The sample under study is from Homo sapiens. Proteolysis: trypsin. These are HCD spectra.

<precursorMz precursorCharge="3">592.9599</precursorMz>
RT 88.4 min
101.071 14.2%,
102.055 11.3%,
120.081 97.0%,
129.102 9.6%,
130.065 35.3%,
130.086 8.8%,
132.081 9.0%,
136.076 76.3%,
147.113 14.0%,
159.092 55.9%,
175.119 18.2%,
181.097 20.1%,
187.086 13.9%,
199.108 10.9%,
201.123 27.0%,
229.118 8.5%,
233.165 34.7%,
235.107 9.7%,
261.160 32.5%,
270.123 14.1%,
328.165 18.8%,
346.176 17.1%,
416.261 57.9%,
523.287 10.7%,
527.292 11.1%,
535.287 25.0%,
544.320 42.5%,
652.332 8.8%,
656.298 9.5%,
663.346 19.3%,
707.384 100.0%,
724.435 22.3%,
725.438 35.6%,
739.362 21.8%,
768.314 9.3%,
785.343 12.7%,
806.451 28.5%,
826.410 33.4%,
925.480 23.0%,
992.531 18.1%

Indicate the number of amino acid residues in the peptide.
The peptide has 15 residues.

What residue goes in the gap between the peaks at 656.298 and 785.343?
A difference of 129.045 is observed; it matches glutamate (E), residue mass 129.043.

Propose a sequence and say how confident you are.
- N[Deamidated]LQNNAEWVYQGAIR	0.85
- NLQN[Deamidated]NAEWVYQGAIR	0.05
These differ only in where the modification sits.

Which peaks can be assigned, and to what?
101.071 imm. Q
102.055 imm. E
136.076 imm. Y
159.092 imm. W
175.119 y1
201.123 a2
229.118 b2
416.261 y4
527.292 y5-NH3
544.320 y5
656.298 b6
707.384 y6
768.314 b7-NH3
785.343 b7
806.451 y7
992.531 y8
Another precursor seems to contribute: FLVYGAPGFSK [z=2] - y1 147.113, b2 261.160, b4 523.287, y5 535.287, y7 663.346, y8 826.410, y9 925.480